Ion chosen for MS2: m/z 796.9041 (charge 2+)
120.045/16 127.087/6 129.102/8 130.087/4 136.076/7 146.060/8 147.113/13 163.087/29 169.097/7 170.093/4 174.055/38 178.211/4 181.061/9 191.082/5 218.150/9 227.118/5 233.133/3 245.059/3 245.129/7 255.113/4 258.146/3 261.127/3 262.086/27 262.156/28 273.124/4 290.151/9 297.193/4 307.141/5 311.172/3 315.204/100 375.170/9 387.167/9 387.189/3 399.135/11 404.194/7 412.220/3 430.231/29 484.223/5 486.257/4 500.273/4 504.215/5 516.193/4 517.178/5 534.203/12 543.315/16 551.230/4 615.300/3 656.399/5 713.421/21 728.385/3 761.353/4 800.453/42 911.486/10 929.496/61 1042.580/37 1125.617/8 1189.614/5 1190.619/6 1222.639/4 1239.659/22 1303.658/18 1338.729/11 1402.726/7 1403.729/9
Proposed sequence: none found

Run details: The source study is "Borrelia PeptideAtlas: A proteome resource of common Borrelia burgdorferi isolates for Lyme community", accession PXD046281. The sample was prepared from Borreliella burgdorferi.